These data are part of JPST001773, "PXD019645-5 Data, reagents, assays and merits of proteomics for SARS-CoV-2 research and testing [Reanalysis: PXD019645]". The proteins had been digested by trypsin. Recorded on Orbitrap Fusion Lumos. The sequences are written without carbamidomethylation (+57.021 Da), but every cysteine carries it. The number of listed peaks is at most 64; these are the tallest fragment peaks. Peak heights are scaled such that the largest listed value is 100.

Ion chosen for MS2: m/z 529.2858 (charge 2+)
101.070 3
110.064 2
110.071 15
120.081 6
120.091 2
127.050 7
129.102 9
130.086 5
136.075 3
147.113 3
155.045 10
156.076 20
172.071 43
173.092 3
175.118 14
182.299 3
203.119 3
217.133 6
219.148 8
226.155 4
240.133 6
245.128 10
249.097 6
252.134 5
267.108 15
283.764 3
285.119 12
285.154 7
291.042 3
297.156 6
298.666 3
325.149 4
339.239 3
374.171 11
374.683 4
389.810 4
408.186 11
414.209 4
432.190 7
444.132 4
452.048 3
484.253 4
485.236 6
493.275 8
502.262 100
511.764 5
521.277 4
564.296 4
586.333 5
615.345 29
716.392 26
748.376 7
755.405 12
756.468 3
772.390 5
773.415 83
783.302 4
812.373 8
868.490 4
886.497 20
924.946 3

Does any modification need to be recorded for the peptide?
The answer is no.

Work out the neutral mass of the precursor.
M = (m/z − 1.00728) × 2 = 1056.557 Da.

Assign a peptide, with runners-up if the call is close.
GNLGTIPTER (confident, 99%)

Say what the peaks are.
mz,ion
175.118,y1+
502.262,y4+
615.345,y5+
716.392,y6+
773.415,y7+
886.497,y8+
172.071,b2+
285.154,b3+
484.253,y4-H2O+
485.236,y4-NH3+
755.405,y7-H2O+
868.490,y8-H2O+
155.045,b2-NH3+
325.149,b4-NH3+

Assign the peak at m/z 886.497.
It is y8+ at m/z 886.497: the last 8 residues (LGTIPTER), charge 1+.

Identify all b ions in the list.
b2 and b3.